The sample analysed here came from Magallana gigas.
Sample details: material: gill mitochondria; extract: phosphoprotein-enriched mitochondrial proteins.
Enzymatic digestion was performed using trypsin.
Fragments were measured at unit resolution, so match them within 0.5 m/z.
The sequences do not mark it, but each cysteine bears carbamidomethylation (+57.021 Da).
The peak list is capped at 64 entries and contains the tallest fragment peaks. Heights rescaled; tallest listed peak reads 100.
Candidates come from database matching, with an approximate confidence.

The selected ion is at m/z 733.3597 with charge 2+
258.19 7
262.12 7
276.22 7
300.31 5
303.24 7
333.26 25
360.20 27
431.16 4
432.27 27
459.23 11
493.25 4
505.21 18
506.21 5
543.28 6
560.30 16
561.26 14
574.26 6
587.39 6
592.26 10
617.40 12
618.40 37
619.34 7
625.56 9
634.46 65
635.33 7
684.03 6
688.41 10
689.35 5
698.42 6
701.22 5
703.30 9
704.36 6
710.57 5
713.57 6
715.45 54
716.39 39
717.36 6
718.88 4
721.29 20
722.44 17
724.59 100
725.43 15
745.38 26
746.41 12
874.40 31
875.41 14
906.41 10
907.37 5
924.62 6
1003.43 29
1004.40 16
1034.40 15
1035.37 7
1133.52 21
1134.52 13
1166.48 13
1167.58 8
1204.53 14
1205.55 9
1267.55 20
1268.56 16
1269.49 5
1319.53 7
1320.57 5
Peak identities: y2 +DK = 262.12, y3 +A = 333.26, y4 +V = 432.27, y5 +Q = 560.30, y6 +Q = 688.41, y7 +G = 745.38, y8 +E = 874.40, y9 +E = 1003.43, y10 +Y = 1166.48, y11 +T = 1267.55, y11²⁺ = 634.46, y12²⁺ +V = 684.03, b3 +VVT = 300.31, b5 +YE = 592.26, b6 +E = 721.29, b8 +GQ = 906.41, b9 +Q = 1034.40, b10 +V = 1133.52, b11 +A = 1204.53, b12 +D = 1319.53, y5-NH3 = 543.28, y9-H2O²⁺ = 493.25, b5-H2O = 574.26, b6-H2O = 703.30, parent-H2O²⁺ = 724.59, y6 isotope = 689.35, y7 isotope = 746.41, y8 isotope = 875.41, b8 isotope = 907.37, y9 isotope = 1004.40, b9 isotope = 1035.37, b10 isotope = 1134.52, y10 isotope = 1167.58, b11 isotope = 1205.55, y11 isotope = 1268.56, b12 isotope = 1320.57
Peptide call: VVTYEEGQQVADK
Est. probability: 0.99
Also possible: -
Chemical formula: C63H100N16O24
Share of listed intensity explained: 63%
Neutral mass: 1464.705 Da
Order taken from the database: none